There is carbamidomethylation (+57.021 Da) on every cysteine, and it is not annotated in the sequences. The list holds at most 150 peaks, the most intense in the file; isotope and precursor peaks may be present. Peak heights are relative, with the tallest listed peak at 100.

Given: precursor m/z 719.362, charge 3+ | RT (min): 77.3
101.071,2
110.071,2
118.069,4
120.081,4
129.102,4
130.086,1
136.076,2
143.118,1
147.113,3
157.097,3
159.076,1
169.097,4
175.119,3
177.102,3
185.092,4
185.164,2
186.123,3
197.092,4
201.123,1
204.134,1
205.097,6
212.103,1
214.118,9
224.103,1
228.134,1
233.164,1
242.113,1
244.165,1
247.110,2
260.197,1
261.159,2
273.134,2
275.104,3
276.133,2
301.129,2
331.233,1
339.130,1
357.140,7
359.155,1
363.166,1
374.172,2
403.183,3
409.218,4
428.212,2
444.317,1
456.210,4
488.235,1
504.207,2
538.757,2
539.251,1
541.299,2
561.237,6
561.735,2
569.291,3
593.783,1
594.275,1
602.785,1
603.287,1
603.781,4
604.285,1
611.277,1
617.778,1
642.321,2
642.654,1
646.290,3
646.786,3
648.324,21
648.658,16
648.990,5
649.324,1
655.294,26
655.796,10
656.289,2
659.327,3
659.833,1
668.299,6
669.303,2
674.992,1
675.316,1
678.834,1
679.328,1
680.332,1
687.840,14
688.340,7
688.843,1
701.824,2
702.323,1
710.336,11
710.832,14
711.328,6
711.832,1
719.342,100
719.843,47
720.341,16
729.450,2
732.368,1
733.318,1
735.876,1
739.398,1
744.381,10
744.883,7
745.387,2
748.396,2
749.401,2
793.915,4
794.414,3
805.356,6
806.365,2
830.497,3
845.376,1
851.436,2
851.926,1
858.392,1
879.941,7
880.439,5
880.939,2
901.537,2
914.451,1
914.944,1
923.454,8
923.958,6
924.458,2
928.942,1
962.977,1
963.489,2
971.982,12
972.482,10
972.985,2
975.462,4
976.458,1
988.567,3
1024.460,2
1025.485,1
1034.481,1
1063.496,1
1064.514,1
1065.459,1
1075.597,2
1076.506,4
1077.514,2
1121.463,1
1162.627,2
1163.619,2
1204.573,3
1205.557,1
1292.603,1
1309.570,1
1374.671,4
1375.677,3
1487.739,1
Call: VNPSGDVLGLQTGLHGSDFSR
Posterior probability: 99%
Modified residues: none
Calculated monoisotopic mass: 2155.0658 Da
Observed mass: 2155.064 Da
Order taken from the database: V1-N2, G13-L14, S17-D18, F19-S20
Explained peaks:
y19+++	648.324
y19+++ 13C	648.658
y13++	687.840
y19++	971.982
y19++ 13C	972.482
y14++	744.381
b2	214.118
y18++	923.454
y13++ 13C	688.340
y17++	879.941
y14++ 13C	744.883
int. PSGD	357.140
y6	668.299
y7	805.356
y18++ 13C	923.958
y17++ 13C	880.439
y19+++ 13C2	648.990
immonium F	120.081
y10	1076.506
b2-NH3	197.092
y3	409.218
int. PSGDV	456.210
y13	1374.671
y15++	793.915
y9	975.462
int. PSGDVL	569.291
y11	1204.573
y1	175.119
y13 13C	1375.677
y7++	403.183
a2	186.123
y12++	659.327
y15++ 13C	794.414
y19++ 13C2	972.985
y18++ 13C2	924.458
y14++ 13C2	745.387
immonium H	110.071
y16++	851.436
y6 13C	669.303
y10 13C	1077.514
immonium Q	101.071
y10++	538.757
y7 13C	806.365
y17++ 13C2	880.939
y11++	602.785
y13++ 13C2	688.843
y18-H2O++	914.451
y19+++ 13C3	649.324
y9 13C	976.458
y13-H2O++	678.834
int. SGDV	359.155
int. PSG-H2O	224.103
int. PSG	242.113
y19-H2O++	962.977
y5	611.277
y11-H2O++	593.783
y11++ 13C	603.287
y9++	488.235
y11-NH3++	594.275
y12++ 13C	659.833

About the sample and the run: The sample originates from Marchantia polymorpha. Experimental condition: run type: fraction series; material: thallus with rhizoids; pooled conditions: Tak-1, Tak-2, Mpfer-1, Mpmri-1; extract: strong cation exchange fractionation; fraction: SCX fraction 7. The protease used was trypsin. Setup: Q Exactive Plus, HCD.